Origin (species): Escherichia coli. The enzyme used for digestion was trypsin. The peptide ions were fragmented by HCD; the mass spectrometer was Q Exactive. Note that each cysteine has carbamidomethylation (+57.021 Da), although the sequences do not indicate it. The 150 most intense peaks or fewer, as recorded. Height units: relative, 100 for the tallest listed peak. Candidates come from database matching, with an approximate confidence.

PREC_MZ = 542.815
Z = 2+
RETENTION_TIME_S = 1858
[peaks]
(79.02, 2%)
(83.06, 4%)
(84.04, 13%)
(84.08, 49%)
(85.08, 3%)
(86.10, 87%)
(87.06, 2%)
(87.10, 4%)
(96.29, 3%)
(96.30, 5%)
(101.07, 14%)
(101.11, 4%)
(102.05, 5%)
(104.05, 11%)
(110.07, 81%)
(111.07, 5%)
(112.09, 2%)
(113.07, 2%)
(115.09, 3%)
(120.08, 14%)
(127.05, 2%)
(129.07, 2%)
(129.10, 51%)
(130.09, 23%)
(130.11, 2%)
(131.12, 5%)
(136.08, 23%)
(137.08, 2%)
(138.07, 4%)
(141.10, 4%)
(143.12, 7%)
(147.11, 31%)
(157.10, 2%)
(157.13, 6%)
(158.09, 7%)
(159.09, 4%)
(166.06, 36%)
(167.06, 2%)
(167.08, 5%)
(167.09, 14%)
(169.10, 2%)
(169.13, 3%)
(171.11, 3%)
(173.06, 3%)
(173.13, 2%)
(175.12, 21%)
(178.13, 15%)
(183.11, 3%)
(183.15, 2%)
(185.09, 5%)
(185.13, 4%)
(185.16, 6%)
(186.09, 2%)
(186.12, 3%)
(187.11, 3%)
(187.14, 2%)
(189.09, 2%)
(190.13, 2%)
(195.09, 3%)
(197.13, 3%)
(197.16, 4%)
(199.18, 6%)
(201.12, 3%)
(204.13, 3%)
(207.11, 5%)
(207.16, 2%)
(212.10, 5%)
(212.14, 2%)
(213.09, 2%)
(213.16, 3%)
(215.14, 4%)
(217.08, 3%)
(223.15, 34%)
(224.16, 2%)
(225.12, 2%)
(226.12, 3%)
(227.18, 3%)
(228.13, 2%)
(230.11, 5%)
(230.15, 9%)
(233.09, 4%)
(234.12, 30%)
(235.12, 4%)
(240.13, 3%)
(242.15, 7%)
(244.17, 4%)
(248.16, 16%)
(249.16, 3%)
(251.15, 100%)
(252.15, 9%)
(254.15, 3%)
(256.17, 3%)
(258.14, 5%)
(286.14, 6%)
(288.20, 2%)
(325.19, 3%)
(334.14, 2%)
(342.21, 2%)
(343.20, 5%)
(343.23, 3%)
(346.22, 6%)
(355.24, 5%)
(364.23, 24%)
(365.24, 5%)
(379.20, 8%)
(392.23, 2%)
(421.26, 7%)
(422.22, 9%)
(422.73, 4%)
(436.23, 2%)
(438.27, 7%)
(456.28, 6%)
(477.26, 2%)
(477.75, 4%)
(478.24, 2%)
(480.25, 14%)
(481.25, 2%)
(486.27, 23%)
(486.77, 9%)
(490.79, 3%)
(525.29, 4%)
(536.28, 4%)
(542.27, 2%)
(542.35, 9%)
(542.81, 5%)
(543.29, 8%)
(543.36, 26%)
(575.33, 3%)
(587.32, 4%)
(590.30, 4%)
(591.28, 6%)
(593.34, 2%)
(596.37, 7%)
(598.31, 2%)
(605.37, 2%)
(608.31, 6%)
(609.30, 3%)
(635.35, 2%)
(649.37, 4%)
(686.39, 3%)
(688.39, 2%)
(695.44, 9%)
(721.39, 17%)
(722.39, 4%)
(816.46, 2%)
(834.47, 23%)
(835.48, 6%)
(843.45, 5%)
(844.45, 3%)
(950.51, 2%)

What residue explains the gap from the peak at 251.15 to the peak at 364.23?
Gap: 113.08 | Match: leucine or isoleucine (L/I) | Residue mass: 113.08

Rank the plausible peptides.
LHLIQTMTK
Conf.: confident

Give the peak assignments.
- 251.15: b2+
- 86.10: imm(L/I)
- 110.07: imm(H)
- 129.10: y1-H2O+
- 84.08: imm(K-NH3)
- 223.15: a2+
- 147.11: y1+
- 364.23: b3+
- 130.09: y1-NH3+
- 834.47: y7+
- 486.27: y8++
- 721.39: y6+
- 248.16: y2+
- 101.07: imm(Q)
- 480.25: y4+
- 84.04: imm(Q-NH3)
- 104.05: imm(M)
- 486.77: y8++ isotope
- 252.15: b2+ isotope
- 230.15: y2-H2O+
- 379.20: y3+
- 242.15: int(IQ)
- 608.31: y5+
- 456.28: int(LIQT)
- 835.48: y7+ isotope
- 591.28: y5-NH3+
- 199.18: int(LI-CO)
- 346.22: b3-H2O+
- 212.10: int(QT-H2O)
- 343.20: int(IQT)
- 542.81: parent++
- 230.11: int(QT)
- 365.24: b3+ isotope
- 111.07: imm(H) isotope
- 355.24: int(LIQ)
- 590.30: y5-H2O+
- 87.10: imm(L/I) isotope
- 722.39: y6+ isotope
- 101.11: imm(K)
- 233.09: int(TM)
- 227.18: int(LI)
- 85.08: imm(K-NH3) isotope
- 609.30: y5+ isotope
- 325.19: int(IQT-H2O)
- 249.16: y2+ isotope
- 816.46: y7-H2O+
- 130.11: y1-H2O+ isotope
- 334.14: int(TMT)
- 605.37: b5+
- 224.16: a2+ isotope
- 481.25: y4+ isotope

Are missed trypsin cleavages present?
None present.